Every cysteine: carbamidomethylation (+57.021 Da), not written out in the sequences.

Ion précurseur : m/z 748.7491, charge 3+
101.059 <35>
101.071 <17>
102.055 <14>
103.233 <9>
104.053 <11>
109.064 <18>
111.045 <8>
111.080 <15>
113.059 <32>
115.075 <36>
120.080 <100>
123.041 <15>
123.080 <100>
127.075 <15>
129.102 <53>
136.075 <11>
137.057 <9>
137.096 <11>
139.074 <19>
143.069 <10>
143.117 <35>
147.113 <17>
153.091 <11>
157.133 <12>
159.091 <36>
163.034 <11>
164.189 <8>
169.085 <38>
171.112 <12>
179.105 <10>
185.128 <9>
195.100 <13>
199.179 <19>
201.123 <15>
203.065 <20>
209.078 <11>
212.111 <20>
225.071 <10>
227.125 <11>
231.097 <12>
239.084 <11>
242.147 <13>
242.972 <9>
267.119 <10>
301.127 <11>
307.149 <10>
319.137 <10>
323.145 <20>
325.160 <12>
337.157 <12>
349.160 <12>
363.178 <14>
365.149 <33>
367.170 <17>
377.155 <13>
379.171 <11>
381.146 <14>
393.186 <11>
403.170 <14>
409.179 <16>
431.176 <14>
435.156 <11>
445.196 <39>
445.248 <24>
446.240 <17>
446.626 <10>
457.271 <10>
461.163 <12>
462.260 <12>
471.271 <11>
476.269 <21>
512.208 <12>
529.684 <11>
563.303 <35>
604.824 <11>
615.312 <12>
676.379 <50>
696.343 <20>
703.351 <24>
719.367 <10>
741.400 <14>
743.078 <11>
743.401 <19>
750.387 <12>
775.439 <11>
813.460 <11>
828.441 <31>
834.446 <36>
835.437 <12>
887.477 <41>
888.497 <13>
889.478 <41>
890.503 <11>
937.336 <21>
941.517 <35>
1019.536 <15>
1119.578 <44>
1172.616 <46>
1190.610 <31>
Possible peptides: {"IQKLEESLLATENVISSLEK": "near certain, 99%"}
Precursor mass error: -0.3 ppm
Cleavages seen: 12 of 19
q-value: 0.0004
Protein: Kinesin-like protein KIF15 (Kif15, Q6P9L6)
Organism: Mus musculus
Precursor neutral mass: 2243.225 Da
Peak identities: y1 at 147.113 | y4 at 476.269 | y5 at 563.303 | y6 at 676.379 | y7 at 775.439 | y8 at 889.478 | y8 2+ at 445.248 | y10 at 1119.578 | y11 at 1190.610 | b2 at 242.147 | b6 at 741.400 | b7 at 828.441 | b8 at 941.517 | b8 2+ at 471.271 | y1-H2O at 129.102 | y11-H2O at 1172.616 | y14-H2O 2+ at 743.401 | b8-H2O 2+ at 462.260 | prec-NH3 3+ at 743.078 | imm Q at 101.071 | imm E at 102.055

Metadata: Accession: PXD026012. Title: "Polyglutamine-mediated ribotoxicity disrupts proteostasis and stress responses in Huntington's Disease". The study's record names Homo sapiens and Mus musculus. Recorded for this sample: method: HCD, Orbitrap MS/MS peak list (MaxQuant). Enzyme used for proteolysis: trypsin. Processing: isotope clusters collapsed and converted to charge 1; other peaks left as measured.